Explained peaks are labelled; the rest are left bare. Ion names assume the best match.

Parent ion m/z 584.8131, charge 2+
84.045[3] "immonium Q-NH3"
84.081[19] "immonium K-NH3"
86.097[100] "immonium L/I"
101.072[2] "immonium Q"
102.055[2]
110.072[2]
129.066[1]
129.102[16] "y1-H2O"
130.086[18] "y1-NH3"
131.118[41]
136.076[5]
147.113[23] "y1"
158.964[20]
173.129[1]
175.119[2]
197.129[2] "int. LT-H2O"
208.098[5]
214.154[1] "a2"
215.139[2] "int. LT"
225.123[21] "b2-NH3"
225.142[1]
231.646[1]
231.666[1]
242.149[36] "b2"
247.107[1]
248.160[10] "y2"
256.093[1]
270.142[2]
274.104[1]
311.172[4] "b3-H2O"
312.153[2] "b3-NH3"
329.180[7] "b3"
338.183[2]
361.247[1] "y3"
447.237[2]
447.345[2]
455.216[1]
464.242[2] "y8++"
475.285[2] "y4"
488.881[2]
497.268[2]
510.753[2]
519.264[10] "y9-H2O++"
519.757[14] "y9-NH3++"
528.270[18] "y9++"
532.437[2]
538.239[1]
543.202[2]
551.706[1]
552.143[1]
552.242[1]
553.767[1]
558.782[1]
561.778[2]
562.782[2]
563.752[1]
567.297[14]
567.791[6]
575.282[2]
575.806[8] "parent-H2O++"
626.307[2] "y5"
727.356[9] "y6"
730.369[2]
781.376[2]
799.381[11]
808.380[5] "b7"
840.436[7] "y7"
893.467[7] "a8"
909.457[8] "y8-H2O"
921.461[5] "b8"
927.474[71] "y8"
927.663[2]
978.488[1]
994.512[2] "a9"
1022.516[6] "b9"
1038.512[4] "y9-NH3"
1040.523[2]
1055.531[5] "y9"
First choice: LQSLTENLTK with a sodium ion in place of a proton (+21.982 Da); the site is not settled
Probability: 90%
Could also be: none
Precursor neutral mass: 1167.612 Da

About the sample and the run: Proteolytic enzyme: trypsin. MS2 spectra: HCD, acquired on Q Exactive.